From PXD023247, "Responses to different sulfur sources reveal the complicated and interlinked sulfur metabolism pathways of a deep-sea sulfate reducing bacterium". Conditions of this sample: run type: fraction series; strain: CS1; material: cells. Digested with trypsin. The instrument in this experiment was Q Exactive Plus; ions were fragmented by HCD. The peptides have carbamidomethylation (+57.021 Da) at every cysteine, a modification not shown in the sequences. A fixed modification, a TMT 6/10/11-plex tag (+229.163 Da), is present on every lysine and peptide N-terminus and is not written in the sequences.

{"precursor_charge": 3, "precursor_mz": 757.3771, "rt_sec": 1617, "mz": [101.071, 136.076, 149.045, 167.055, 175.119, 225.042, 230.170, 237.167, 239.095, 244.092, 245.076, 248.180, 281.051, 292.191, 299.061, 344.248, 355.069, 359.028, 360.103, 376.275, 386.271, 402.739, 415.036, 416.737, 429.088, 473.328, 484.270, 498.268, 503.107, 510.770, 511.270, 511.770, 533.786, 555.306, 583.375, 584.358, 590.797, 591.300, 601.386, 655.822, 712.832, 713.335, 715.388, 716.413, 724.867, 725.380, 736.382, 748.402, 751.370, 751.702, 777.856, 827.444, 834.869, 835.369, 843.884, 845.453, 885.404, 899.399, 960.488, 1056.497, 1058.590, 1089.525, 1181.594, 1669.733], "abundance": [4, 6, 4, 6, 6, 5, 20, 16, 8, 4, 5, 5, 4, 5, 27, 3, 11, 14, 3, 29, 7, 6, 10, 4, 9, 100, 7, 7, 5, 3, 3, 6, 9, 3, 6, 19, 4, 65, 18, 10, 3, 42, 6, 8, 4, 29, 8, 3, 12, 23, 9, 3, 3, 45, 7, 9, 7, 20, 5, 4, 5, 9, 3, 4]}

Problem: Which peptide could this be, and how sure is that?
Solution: RPYWYADEDEDQPK
Confidence in the match: very strong, 99%

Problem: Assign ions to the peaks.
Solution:
ion	m/z
immonium Q	101.071
immonium Y	136.076
whole tag	230.170
y2^2+	237.167
int. DQ	244.092
int. DE	245.076
int. DED	360.103
y1	376.275
b1	386.271
b4^2+	416.737
y2	473.328
b5^2+	498.268
b6^2+	533.786
y3-H2O	583.375
y3-NH3	584.358
b7^2+	591.300
y3	601.386
b8^2+	655.822
b9^2+	713.335
y4	716.413
p-H2O^3+	751.370
p-NH3^3+	751.702
b10^2+	777.856
y5-H2O	827.444
b11^2+	835.369
y5	845.453
y12-H2O^2+	885.404
b12^2+	899.399
y6	960.488
y7	1089.525
b7	1181.594
b11	1669.733

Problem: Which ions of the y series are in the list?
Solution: y1, y2, y3, y4, y5, y6 and y7.

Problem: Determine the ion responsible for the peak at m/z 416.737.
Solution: m/z 416.737 is b4^2+: the first 4 residues (RPYW), charge 2+.

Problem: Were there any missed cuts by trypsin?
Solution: Count: 0.